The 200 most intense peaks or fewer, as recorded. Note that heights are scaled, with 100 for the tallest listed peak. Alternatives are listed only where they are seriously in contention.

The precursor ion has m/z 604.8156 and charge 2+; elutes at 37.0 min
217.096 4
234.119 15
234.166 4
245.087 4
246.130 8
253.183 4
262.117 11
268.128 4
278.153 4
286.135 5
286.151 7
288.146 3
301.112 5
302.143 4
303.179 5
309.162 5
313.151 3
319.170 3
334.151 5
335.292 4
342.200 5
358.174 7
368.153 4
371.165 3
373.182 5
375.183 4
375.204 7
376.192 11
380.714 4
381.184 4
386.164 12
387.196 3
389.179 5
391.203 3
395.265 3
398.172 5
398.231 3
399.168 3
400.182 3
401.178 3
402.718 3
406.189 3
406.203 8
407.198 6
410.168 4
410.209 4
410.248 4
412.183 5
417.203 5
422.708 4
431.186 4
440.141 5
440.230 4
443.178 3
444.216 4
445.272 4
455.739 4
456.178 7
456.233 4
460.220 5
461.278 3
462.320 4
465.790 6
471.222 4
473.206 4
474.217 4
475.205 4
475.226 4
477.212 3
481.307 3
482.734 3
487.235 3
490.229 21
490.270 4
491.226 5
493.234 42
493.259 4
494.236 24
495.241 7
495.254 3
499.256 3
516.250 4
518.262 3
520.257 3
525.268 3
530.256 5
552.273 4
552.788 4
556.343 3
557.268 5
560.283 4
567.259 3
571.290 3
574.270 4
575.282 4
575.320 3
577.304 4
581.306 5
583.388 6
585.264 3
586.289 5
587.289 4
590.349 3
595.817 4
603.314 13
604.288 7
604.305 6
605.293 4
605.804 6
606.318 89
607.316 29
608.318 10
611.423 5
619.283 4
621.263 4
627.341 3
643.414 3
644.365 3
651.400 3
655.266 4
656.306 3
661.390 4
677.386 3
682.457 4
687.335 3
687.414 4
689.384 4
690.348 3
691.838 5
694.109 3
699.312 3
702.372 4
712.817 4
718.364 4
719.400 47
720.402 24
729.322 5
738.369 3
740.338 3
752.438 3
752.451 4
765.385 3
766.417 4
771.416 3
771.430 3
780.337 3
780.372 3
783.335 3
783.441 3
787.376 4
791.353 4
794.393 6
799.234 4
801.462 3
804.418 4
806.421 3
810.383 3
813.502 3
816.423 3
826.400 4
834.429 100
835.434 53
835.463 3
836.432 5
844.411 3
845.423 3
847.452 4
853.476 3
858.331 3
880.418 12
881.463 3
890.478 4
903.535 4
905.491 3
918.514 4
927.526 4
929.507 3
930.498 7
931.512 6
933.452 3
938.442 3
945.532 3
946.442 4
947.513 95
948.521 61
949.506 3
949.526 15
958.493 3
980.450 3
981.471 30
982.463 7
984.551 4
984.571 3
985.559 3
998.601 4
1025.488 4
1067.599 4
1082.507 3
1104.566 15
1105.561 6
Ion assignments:
a2 234.119
b2 262.117
y3-NH3 302.143
y3 319.170
internal LDL 342.200
b3-NH3 358.174
b3 375.204
y4-NH3 389.179
y4 406.203
b4-NH3 473.206
b4 490.229
y5 493.234
y5 isotope 494.236
y5 2nd isotope 495.241
b5-NH3 586.289
b5-NH3 isotope 587.289
prec-H2O 2+ 595.817
y7-NH3 702.372
y7 719.400
y7 isotope 720.402
y8-H2O 816.423
y8 834.429
y8 isotope 835.434
y8 2nd isotope 836.432
y9-H2O 929.507
y9-NH3 930.498
y9 947.513
y9 isotope 948.521
y9 2nd isotope 949.526
Ranked matches: {"NFLDLISSSGR": 0.99}
Formula: C52H85N15O18
Monoisotopic mass: 1207.6197 Da
Mass error: -2.5 ppm
Protein match: Ras GTPase-activating protein 3 (Rasa3, Q60790)
Organism: Mus musculus
Order not fixed by the main ion series: N1-F2, S9-R11

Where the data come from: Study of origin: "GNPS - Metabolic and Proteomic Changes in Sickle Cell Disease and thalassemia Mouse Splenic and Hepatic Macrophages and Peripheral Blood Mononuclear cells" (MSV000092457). Organism(s): Mus musculus. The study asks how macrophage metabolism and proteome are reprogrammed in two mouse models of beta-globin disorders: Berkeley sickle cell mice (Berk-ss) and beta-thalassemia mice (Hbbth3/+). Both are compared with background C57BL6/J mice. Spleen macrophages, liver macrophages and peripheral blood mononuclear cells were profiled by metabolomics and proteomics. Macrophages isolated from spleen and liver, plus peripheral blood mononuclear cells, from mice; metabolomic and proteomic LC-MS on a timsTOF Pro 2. Sample conditions: material: spleen macrophages; health: beta-thalassemia; genotype: Hbbth3/+ (heterozygous beta1/beta2 globin deletion). The protein sample was treated with trypsin for digestion. Spectrometer: timsTOF Pro 2.